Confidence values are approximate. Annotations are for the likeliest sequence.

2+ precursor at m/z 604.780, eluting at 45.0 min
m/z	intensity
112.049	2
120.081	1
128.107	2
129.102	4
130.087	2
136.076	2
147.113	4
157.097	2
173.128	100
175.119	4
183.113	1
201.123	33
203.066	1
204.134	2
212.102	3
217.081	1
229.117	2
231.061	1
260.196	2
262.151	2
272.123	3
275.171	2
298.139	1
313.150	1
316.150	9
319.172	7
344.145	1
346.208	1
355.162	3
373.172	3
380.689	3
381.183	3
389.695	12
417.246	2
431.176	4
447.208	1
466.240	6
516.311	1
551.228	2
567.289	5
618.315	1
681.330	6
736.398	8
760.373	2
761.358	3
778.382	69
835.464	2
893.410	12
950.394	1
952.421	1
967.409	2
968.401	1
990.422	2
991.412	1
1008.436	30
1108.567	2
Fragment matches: y1 +R 175.12, y2 +S 262.15, y3 +G 319.17, y4 +F 466.24, y5 +T 567.29, y6 +N 681.33, y7 +P 778.38, y7++ 389.70, y8 +D 893.41, y8++ 447.21, y9 +D 1008.44, b2 +SL 201.12, b3 +D 316.15, b4 +D 431.18, y7-H2O 760.37, y7-NH3 761.36, y7-H2O++ 380.69, y7-NH3++ 381.18, y9-H2O 990.42, y9-NH3 991.41, b2-H2O 183.11, b3-H2O 298.14, a2 173.13, internal DD-CO 203.07, internal PN 212.10, internal LD 229.12, internal DD 231.06, internal PNT 313.15, internal LDD 344.15, imm. F 120.08
Possible sequences:
#1 SLDDPNTFGSR (confidence 0.99)
Formula: C50H77N15O20
Calculated mass: 1207.5469 Da
Intensity explained: 85%
Species: Marchantia polymorpha
Precursor neutral mass: 1207.545 Da

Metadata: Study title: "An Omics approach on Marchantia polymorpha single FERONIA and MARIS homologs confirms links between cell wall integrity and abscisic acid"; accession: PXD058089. Origin (species): Marchantia polymorpha. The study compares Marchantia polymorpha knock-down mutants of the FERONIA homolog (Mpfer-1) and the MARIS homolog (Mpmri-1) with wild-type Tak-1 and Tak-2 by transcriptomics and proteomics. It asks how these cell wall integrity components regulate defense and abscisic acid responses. Conditions of this sample: run type: fraction series; material: thallus with rhizoids; pooled conditions: Tak-1, Tak-2, Mpfer-1, Mpmri-1; extract: strong cation exchange fractionation; fraction: SCX fraction 5. Digestion: trypsin. Instrument: Q Exactive Plus, HCD.